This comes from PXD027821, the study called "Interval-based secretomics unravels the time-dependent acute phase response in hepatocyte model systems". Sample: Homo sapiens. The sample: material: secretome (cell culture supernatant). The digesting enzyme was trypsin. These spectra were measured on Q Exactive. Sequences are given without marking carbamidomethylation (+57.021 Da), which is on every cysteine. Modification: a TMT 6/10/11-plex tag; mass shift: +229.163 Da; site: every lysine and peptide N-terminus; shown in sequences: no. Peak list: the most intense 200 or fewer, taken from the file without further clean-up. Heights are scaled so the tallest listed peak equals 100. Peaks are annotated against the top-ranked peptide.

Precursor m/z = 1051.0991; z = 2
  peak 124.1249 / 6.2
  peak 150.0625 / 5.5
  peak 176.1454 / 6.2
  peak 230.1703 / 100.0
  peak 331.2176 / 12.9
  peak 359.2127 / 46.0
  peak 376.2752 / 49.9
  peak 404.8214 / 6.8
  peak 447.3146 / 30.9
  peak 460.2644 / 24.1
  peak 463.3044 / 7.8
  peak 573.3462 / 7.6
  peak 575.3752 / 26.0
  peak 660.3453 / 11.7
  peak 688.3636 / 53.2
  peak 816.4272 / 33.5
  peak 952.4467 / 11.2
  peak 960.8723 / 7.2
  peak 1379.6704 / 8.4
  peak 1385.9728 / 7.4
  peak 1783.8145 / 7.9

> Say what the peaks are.
mz,ion
230.1703,cleaved tag
331.2176,a1
359.2127,b1
376.2752,y1
447.3146,y2
460.2644,b2
573.3462,b3
575.3752,y3
688.3636,b4
816.4272,b5

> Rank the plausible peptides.
ETLDQINQELIQAK
How sure: 0.99

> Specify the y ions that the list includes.
y1, y2 and y3.